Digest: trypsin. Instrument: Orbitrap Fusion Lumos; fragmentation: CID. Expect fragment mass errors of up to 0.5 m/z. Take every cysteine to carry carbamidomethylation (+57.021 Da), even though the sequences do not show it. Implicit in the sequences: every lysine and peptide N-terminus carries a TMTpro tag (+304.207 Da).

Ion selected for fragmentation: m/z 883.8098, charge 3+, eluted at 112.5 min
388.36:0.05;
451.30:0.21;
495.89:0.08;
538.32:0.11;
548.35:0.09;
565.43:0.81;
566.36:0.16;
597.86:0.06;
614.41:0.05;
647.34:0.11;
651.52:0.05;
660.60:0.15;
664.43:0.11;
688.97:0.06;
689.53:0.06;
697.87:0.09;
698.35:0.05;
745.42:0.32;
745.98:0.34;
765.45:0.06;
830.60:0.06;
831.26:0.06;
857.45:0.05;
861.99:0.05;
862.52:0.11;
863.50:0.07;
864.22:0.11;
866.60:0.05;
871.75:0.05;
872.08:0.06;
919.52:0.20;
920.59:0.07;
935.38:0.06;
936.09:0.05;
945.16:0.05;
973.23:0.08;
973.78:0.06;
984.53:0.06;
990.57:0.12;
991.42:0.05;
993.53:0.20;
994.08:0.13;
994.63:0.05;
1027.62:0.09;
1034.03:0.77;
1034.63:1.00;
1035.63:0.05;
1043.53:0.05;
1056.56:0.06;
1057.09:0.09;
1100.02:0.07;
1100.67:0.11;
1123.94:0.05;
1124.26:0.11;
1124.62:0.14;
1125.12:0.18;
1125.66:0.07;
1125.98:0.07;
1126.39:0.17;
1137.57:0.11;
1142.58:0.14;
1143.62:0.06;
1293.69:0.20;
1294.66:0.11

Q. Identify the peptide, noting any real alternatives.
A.
* TDEIGVAFGVTIDFDTVNK [0.99]

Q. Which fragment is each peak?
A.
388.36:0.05 unassigned;
451.30:0.21 y1;
495.89:0.08 unassigned;
538.32:0.11 unassigned;
548.35:0.09 y2-NH3;
565.43:0.81 y2;
566.36:0.16 y2 iso1;
597.86:0.06 b9(2+);
614.41:0.05 unassigned;
647.34:0.11 b10(2+) or y3-NH3;
651.52:0.05 unassigned;
660.60:0.15 unassigned;
664.43:0.11 y3;
688.97:0.06 b11-H2O(2+);
689.53:0.06 unassigned;
697.87:0.09 b11(2+);
698.35:0.05 unassigned;
745.42:0.32 b4-H2O or b12-H2O(2+);
745.98:0.34 unassigned;
765.45:0.06 y4;
830.60:0.06 y12(2+);
831.26:0.06 unassigned;
857.45:0.05 unassigned;
861.99:0.05 unassigned;
862.52:0.11 y5-H2O;
863.50:0.07 unassigned;
864.22:0.11 unassigned;
866.60:0.05 unassigned;
871.75:0.05 unassigned;
872.08:0.06 unassigned;
919.52:0.20 b6;
920.59:0.07 b6 iso1;
935.38:0.06 unassigned;
936.09:0.05 unassigned;
945.16:0.05 unassigned;
973.23:0.08 unassigned;
973.78:0.06 unassigned;
984.53:0.06 b16-H2O(2+);
990.57:0.12 b7;
991.42:0.05 b7 iso1;
993.53:0.20 b16(2+);
994.08:0.13 unassigned;
994.63:0.05 unassigned;
1027.62:0.09 y6;
1034.03:0.77 b17-H2O(2+);
1034.63:1.00 unassigned;
1035.63:0.05 unassigned;
1043.53:0.05 unassigned;
1056.56:0.06 unassigned;
1057.09:0.09 unassigned;
1100.02:0.07 b18(2+);
1100.67:0.11 unassigned;
1123.94:0.05 unassigned;
1124.26:0.11 unassigned;
1124.62:0.14 y7-H2O;
1125.12:0.18 unassigned;
1125.66:0.07 unassigned;
1125.98:0.07 unassigned;
1126.39:0.17 unassigned;
1137.57:0.11 b8;
1142.58:0.14 y7;
1143.62:0.06 y7 iso1;
1293.69:0.20 b10;
1294.66:0.11 b10 iso1

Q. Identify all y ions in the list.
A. y1, y2, y3, y4, y6, y7 and y12.